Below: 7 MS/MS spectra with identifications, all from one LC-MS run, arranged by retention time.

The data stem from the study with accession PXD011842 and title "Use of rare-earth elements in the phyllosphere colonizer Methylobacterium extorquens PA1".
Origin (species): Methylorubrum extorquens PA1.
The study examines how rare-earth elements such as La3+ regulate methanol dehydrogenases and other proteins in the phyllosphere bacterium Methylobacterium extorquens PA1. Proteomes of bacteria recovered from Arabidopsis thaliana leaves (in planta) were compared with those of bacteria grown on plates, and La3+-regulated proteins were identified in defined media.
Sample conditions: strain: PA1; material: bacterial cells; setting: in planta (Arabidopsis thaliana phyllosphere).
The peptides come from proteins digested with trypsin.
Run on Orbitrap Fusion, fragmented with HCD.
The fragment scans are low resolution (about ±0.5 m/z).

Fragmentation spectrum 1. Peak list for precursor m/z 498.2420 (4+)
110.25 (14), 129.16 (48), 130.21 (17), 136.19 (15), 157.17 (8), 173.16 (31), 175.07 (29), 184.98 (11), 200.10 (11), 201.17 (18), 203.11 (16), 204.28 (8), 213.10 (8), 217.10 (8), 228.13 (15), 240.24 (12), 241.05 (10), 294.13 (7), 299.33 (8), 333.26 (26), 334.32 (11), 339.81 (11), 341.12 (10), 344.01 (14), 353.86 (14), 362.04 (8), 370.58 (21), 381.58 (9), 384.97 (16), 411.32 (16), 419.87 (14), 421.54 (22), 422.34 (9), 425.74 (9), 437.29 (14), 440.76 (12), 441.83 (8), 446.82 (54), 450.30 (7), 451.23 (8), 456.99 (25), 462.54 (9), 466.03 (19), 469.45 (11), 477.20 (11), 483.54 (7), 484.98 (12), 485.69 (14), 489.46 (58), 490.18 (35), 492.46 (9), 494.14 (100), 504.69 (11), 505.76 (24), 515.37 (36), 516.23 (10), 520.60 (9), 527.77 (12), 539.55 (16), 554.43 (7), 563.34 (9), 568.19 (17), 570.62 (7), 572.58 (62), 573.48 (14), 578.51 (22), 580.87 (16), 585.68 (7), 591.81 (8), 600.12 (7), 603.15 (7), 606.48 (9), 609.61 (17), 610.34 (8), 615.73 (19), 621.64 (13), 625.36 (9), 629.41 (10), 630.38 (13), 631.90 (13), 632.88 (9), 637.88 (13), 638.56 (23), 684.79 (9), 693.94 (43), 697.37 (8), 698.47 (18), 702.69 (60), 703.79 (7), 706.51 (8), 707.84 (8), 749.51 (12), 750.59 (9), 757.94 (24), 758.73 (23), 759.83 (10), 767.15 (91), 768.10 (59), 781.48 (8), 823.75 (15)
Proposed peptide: KESIEEMNHADRFIDR, probability 0.99
Modified residues: none
Theoretical neutral mass: 1988.9374 Da
Mass error: +0.7 ppm
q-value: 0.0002
Protein match: Bacterioferritin (bfr, A0A1S1P7U4)
Species: Methylorubrum extorquens
Order not fixed by the main ion series: K1-S3, A10-D11, R12-D15
Interpreted peaks: H immonium (110.25); y1-H2O (157.17); b3^2 (173.16); y1 (175.07); b5^2 (294.13); y7^2 (446.82); y8^2 (515.37); y9^2 (572.58); y10^2 (637.88); y11^2 (702.69); y5 (706.51); y12^2 (767.15)

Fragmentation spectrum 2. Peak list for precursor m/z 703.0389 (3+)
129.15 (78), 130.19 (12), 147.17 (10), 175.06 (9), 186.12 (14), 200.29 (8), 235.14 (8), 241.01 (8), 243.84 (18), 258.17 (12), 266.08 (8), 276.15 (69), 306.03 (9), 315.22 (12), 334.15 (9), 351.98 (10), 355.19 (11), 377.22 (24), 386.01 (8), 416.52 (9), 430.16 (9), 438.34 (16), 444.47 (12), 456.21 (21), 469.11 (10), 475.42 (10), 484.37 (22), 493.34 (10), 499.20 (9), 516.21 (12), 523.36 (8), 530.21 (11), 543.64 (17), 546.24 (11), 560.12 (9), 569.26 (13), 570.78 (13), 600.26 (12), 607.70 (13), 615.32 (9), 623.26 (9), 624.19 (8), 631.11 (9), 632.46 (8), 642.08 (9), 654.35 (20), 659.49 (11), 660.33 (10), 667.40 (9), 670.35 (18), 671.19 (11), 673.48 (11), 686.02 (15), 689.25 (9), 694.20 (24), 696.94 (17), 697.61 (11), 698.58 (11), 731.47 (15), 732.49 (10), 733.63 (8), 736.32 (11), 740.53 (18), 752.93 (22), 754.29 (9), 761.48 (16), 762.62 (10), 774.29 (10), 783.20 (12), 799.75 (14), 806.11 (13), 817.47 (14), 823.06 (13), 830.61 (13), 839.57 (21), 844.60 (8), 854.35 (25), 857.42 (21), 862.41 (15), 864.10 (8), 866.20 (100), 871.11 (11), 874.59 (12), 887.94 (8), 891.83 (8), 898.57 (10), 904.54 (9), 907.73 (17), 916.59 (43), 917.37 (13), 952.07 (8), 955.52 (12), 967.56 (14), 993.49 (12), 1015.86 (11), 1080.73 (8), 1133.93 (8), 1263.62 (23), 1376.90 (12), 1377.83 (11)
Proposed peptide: FKTPSGIIGNVMTYEHKGK, probability 0.99
Modified residues: none
Theoretical neutral mass: 2106.0932 Da
Mass error: +0.8 ppm
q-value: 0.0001
Order not fixed by the main ion series: F1-K2, S5-I7, G9-V11, Y14-E15, H16-G18
Interpreted peaks: y1-H2O (129.15); y1 (147.17); y2-H2O (186.12); y4^2 (235.14); b2-H2O (258.17); b2 (276.15); y3-NH3 (315.22); b3 (377.22); b12^2 or y11-H2O^2 (623.26); y11^2 (632.46); b7 (731.47); y6 (761.48); y6 iso1 (762.62); y15^2 (817.47); y7 (862.41); y16^2 (866.20); y17^2 (916.59); y8 (993.49); y11 (1263.62)

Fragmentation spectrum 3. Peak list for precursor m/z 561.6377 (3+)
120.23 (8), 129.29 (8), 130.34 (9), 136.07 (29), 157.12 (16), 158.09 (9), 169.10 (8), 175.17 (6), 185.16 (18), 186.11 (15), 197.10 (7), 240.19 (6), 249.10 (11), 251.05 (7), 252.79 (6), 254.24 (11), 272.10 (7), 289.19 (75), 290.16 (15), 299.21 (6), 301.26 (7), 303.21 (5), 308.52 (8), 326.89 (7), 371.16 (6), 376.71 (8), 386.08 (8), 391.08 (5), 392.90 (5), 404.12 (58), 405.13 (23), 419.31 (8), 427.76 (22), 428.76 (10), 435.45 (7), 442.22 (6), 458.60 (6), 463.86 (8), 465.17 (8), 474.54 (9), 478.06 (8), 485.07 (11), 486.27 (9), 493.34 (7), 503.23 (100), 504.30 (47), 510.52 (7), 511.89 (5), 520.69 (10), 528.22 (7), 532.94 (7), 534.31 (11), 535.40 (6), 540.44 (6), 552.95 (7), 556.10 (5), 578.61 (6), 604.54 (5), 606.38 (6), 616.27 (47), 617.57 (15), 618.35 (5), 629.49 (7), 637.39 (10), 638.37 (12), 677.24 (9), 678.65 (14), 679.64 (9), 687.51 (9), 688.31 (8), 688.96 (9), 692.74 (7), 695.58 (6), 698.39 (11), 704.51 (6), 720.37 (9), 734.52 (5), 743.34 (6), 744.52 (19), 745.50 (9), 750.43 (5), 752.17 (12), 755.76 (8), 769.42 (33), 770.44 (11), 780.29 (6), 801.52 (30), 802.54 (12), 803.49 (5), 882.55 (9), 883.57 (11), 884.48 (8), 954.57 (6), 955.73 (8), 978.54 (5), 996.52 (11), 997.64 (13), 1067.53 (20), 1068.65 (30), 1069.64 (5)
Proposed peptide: YLGGHGIAIGGAIVDGGR, probability 0.99
Modified residues: none
Theoretical neutral mass: 1681.8900 Da
Mass error: +0.8 ppm
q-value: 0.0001
Order not fixed by the main ion series: Y1-H5, G6-I7
Interpreted peaks: Y immonium (136.07); y1-H2O (157.12); y1 (175.17); a2 (249.10); y3-NH3 (272.10); y3 (289.19); y4 (404.12); y11^2 (493.34); y5 (503.23); b5 (528.22); b12^2 (534.31); y6 (616.27); y7 (687.51); b15-H2O^2 (688.96); b7 (698.39); y8 (744.52); y8 iso1 (745.50); b8 (769.42); b8 iso1 (770.44); y9 (801.52); y9 iso1 (802.54); b9 (882.55); b11-H2O (978.54); b11 (996.52); b12 (1067.53)

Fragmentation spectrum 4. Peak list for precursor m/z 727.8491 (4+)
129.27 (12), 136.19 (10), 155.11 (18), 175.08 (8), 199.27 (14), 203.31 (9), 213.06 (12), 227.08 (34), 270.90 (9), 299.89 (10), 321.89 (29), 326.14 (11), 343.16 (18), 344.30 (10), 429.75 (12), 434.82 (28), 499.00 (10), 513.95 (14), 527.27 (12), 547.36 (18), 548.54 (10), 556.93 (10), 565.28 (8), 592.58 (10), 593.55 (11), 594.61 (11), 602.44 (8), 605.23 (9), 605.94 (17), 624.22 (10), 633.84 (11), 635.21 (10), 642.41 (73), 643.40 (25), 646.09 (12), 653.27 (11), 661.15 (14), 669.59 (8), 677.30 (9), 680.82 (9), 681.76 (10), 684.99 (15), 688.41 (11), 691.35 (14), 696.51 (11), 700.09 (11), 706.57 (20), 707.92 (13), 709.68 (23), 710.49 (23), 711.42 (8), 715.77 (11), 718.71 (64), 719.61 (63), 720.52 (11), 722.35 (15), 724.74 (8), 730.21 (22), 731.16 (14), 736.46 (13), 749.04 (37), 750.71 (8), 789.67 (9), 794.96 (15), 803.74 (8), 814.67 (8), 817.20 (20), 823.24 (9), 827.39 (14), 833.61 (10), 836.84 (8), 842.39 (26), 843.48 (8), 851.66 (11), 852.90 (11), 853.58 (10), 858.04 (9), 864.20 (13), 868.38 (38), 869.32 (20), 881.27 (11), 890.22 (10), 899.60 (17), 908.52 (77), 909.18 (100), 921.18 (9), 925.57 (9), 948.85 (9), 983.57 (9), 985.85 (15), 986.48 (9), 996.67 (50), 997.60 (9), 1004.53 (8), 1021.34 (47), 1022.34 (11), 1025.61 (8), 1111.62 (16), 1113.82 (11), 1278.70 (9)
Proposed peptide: NAGDLDRRVDAVVDGFDPGAPEPSDPAR, probability 0.99
Modified residues: none
Theoretical neutral mass: 2907.3747 Da
Mass error: -2.6 ppm
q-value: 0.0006
Order not fixed by the main ion series: N1-D10, G15-D17, G19-A20, P21-E22, P23-D25, P26-A27
Interpreted peaks: y1 (175.08); y6^2 (321.89); y3 (343.16); y5-H2O (527.27); b10^2 (556.93); b11^2 (592.58); y6 (642.41); y6 iso1 (643.40); b13^2 (691.35); b14^2 (749.04); y8 (868.38); y8 iso1 (869.32); b17^2 (908.52); y10 (996.67); b20^2 (1021.34)

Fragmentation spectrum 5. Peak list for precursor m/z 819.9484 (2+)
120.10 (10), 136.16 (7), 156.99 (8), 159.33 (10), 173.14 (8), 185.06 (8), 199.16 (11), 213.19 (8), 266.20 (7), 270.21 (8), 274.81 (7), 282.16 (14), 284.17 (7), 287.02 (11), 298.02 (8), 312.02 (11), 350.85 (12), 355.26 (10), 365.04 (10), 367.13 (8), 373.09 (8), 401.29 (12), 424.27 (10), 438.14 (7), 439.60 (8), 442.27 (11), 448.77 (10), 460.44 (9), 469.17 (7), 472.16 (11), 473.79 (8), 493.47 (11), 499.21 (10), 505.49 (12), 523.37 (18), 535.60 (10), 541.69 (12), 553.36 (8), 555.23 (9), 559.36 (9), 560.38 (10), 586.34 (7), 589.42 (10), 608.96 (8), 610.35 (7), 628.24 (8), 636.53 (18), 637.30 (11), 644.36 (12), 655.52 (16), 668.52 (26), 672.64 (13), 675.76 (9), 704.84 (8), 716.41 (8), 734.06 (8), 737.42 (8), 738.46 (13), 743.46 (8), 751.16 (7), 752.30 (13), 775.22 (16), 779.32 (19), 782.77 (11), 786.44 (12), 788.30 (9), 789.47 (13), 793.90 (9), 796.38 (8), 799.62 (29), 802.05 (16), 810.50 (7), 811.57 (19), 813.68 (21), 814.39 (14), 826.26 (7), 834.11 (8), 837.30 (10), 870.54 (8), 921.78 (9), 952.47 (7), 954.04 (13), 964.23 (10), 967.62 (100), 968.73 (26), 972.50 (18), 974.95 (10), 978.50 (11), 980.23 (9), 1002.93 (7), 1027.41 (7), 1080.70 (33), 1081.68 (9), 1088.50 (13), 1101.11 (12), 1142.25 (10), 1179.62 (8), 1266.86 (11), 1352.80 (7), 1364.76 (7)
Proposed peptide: TVTASVLPAMPVPAER, probability 0.99
Modified residues: none
Theoretical neutral mass: 1637.8811 Da
Mass error: +0.7 ppm
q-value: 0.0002
Order not fixed by the main ion series: T1-A4, P11-R16
Interpreted peaks: b3-H2O (284.17); b4-H2O (355.26); b5-H2O (442.27); b5 (460.44); y5-H2O (553.36); b6 (559.36); y6 (668.52); b7 (672.64); y7 (799.62); y8 (870.54); y9 (967.62); y9 iso1 (968.73); y10 (1080.70); y10 iso1 (1081.68); y12 (1266.86)

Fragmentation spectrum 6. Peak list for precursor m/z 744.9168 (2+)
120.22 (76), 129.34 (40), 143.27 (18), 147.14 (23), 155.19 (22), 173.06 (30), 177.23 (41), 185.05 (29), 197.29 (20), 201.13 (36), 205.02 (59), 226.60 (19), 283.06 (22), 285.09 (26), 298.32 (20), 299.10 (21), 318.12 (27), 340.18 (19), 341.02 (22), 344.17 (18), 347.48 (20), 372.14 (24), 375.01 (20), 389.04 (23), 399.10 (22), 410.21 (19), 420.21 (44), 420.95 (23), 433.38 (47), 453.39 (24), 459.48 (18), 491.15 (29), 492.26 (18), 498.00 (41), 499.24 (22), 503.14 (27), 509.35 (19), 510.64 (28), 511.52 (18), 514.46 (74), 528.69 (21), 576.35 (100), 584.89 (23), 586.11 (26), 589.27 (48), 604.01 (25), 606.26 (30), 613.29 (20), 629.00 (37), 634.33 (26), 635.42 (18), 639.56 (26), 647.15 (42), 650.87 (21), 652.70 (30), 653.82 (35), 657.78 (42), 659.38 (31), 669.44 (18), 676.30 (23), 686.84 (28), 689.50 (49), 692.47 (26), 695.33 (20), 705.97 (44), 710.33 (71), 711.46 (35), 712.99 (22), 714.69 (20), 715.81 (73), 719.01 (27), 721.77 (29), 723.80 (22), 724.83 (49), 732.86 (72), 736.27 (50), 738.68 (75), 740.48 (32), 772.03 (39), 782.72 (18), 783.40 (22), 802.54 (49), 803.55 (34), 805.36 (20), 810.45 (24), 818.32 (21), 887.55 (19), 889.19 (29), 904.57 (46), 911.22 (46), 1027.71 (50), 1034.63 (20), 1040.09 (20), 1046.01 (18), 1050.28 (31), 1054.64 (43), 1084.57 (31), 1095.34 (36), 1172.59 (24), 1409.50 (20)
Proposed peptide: GFLSGPQILGVMAAK, probability 0.99
Modified residues: none
Theoretical neutral mass: 1487.8170 Da
Mass error: +1.4 ppm
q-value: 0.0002
Order not fixed by the main ion series: G1-F2, P6-Q7, G10-V11, M12-A14
Interpreted peaks: F immonium (120.22); y1 (147.14); a2 (177.23); b2 (205.02); b3 (318.12); y4 (420.21); y10^2 (514.46); y6 (576.35); b7-H2O (669.44); y7 (689.50); prec-H2O^2 (736.27); b8-NH3 (783.40); y8 (802.54); y10 (1027.71); y11 (1084.57)

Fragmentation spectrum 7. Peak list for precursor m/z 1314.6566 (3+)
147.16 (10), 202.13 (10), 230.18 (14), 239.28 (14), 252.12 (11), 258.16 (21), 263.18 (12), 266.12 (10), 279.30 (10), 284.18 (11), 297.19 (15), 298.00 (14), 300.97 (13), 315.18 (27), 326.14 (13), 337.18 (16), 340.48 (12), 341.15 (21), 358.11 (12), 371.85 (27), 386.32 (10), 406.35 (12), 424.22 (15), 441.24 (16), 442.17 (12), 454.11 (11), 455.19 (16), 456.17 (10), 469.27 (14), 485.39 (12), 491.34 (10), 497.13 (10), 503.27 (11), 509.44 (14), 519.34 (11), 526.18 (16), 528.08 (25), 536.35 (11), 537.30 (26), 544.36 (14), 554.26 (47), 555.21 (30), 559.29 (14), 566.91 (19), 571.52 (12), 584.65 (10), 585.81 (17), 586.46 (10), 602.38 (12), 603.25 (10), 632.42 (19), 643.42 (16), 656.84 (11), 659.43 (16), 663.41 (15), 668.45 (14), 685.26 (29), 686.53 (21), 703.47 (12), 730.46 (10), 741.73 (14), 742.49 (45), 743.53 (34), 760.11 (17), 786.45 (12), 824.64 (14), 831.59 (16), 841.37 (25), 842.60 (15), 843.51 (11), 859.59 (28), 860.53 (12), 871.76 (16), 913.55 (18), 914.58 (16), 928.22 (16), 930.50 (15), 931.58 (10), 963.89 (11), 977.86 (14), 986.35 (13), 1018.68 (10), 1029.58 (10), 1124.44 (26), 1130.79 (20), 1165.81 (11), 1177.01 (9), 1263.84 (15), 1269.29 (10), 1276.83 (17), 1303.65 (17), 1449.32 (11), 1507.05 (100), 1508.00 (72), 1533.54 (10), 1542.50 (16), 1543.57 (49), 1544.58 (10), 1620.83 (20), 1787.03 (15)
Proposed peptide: TGVNSLMGVAPTAQDFVTQAVISDMFEDQTSKLALEK, probability 0.90
Modified residues: none
Theoretical neutral mass: 3940.9438 Da
Mass error: +1.1 ppm
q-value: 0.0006
Protein match: DUF305 domain-containing protein (BK022_13360, A0A1S1P4R1)
Species: Methylorubrum extorquens
Order not fixed by the main ion series: T1-G8, P11-F16, V17-E27, Q29-E36
Interpreted peaks: y1 (147.16); b3 or y2-H2O (258.16); y9^2 (509.44); b6-H2O (554.26); y10^2 (566.91); b7-H2O (685.26); b8 (760.11); b9-H2O (841.37); b10 (930.50); b10 iso1 (931.58); y21^2 (1177.01); y27^2 (1507.05); y28^2 (1542.50)